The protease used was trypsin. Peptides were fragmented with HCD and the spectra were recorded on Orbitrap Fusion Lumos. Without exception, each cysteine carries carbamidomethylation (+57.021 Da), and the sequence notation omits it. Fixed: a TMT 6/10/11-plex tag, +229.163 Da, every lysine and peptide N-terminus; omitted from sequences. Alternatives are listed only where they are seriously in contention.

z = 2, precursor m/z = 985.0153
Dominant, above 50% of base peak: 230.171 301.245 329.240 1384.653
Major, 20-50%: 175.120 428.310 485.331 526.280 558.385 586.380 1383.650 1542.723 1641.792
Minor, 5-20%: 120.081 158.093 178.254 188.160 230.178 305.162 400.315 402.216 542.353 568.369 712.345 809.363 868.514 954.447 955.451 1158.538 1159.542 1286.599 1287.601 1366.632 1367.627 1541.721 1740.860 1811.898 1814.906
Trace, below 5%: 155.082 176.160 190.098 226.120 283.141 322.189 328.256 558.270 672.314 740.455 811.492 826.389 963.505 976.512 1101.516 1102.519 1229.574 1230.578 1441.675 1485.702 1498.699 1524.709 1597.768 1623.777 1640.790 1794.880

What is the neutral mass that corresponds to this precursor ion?
1968.016 Da, where the mass equals 2 times (m/z − 1.00728).

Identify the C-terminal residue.
R, that is, arginine.

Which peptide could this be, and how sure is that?
VVGTPGAGFGANGEGFFR (99%)

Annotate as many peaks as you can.
120.081 (imm(F)), 155.082 (internal-PG), 158.093 (y1-NH3+), 175.120 (y1+), 226.120 (internal-PGA), 230.171 (cleaved tag), 283.141 (internal-PGAG), 301.245 (a1+), 305.162 (y2-NH3+), 322.189 (y2+), 329.240 (b1+), 400.315 (a2+), 428.310 (b2+), 485.331 (b3+), 526.280 (y4+), 558.385 (a4+), 568.369 (b4-H2O+), 586.380 (b4+), 712.345 (y6+), 740.455 (b6+), 809.363 (y7-NH3+), 811.492 (b7+), 826.389 (y7+), 868.514 (b8+), 954.447 (y9+), 955.451 (y9+ isotope), 1101.516 (y10+), 1102.519 (y10+ isotope), 1158.538 (y11+), 1229.574 (y12+), 1230.578 (y12+ isotope), 1286.599 (y13+), 1287.601 (y13+ isotope), 1366.632 (y14-NH3+), 1367.627 (y14-NH3+ isotope), 1383.650 (y14+), 1541.721 (y16+), 1623.777 (y17-NH3+), 1640.790 (y17+)

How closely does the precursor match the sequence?
The m/z should be 985.0101 in theory, so the error is +5.3 ppm.